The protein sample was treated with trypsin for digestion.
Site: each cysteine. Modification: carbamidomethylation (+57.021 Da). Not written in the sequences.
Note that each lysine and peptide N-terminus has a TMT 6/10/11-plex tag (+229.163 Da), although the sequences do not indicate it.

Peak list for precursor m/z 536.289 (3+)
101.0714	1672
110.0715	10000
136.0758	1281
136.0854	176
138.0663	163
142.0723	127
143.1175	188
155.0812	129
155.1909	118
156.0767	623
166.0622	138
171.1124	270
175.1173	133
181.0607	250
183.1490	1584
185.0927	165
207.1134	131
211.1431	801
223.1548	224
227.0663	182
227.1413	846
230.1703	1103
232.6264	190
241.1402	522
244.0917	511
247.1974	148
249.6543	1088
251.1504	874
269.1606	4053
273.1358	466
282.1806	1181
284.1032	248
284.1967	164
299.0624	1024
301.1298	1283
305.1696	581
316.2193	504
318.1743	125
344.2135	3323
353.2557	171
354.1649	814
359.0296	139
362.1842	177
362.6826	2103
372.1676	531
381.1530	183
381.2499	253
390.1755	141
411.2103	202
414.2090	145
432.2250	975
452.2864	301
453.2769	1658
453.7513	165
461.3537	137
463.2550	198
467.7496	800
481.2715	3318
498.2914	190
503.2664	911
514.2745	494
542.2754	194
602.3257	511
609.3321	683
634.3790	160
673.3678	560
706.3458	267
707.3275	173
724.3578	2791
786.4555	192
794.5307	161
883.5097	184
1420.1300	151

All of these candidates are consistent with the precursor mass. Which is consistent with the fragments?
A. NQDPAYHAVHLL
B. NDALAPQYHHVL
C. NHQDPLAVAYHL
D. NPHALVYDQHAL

C, which is NHQDPLAVAYHL.

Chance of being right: 0.99
Labelled peaks: y2 (269.1606), y3 (432.2250), y4 (503.2664), y5 (602.3257), y6 (673.3678), y7 (786.4555), y8 (883.5097), b1 (344.2135), b2 (481.2715), b2^2 (241.1402), b3 (609.3321), b3^2 (305.1696), b4 (724.3578), b4^2 (362.6826), b5^2 (411.2103), b6^2 (467.7496), y2-H2O (251.1504), b2-NH3^2 (232.6264), b4-H2O (706.3458), b4-NH3 (707.3275), b4-NH3^2 (354.1649), a1 (316.2193), a2 (453.2769), int(AV-CO) (143.1175), int(AV) (171.1124), int(PL-CO) (183.1490), int(PL) (211.1431), int(QD) (244.0917), int(YH-CO) (273.1358), int(PLA) (282.1806), int(LAV) (284.1967), int(YH) (301.1298), int(AYH) (372.1676), int(HQD) (381.1530), int(PLAV) (381.2499), int(PLAVA) (452.2864), imm(Q) (101.0714), imm(H) (110.0715), imm(Y) (136.0758), tag ion (230.1703)